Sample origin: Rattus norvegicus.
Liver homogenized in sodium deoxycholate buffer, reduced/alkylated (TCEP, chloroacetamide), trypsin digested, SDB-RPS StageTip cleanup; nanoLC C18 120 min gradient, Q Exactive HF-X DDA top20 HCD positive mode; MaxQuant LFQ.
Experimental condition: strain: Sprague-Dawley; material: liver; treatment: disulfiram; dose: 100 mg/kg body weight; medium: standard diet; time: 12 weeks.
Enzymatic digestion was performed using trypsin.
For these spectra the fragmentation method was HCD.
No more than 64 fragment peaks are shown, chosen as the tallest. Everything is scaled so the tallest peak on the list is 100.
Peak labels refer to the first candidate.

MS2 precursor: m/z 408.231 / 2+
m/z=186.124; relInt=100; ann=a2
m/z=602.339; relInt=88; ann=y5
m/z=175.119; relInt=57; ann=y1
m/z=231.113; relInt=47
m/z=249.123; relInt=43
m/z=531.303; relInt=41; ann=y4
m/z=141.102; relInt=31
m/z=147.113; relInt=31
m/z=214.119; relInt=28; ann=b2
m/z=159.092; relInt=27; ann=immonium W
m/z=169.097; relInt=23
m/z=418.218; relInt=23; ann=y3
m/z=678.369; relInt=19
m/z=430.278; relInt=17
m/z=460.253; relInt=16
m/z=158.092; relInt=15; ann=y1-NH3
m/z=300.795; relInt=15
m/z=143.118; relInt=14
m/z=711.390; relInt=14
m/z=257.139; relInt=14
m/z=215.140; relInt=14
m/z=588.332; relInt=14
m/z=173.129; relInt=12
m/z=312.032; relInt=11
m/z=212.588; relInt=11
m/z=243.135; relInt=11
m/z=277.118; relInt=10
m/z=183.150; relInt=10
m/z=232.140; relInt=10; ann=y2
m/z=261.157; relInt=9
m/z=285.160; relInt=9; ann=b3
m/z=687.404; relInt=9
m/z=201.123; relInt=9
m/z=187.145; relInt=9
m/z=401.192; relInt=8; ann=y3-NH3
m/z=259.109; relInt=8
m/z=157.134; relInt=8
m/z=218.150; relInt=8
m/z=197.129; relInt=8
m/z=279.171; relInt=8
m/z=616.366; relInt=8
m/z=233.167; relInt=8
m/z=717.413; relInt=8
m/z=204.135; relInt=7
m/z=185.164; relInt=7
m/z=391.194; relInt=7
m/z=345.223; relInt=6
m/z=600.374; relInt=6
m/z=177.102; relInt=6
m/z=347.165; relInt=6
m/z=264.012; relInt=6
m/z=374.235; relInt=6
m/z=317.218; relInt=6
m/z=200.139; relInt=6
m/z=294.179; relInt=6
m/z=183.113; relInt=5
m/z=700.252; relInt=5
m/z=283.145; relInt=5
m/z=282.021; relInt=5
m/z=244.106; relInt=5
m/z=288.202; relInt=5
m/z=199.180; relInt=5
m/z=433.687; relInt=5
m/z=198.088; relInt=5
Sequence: NVAIWGR - 99%
Chemical formula: C37H58N12O9
Bond coverage: 5 of 6
Taxon: Rattus norvegicus
Order taken from the database: N1-V2